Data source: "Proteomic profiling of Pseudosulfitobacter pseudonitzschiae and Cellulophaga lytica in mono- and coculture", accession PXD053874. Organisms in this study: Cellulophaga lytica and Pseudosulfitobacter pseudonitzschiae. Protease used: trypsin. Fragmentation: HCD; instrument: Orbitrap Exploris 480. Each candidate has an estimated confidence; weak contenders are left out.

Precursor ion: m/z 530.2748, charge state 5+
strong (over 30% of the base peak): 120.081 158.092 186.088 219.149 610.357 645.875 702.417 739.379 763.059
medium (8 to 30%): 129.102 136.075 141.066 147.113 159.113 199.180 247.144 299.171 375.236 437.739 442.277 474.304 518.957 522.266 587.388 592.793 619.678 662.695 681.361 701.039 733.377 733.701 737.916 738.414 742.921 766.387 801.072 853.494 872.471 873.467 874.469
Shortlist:
1. FVNADDETEKEQFLKEHIVSLR (prob. 90%)
Precursor error: +3.3 ppm
Matched intensity: 50%
Species: Cellulophaga lytica
Residues the ladder does not order: F1-V2, T8-K15, E16-H17, S20-R22
What each peak is: immonium F 120.081 | y(1)-NH3 158.092 | internal NA 186.088 | a(2) 219.149 | b(2) 247.144 | y(3) 375.236 | y(4) 474.304 | y(5) 587.388 | y(15)+++ 619.678 | y(16)+++ 662.695 | y(17)+++ 701.039 | y(18)+++ 739.379 | y(19)+++ 763.059 | y(20)+++ 801.072 | y(7) 853.494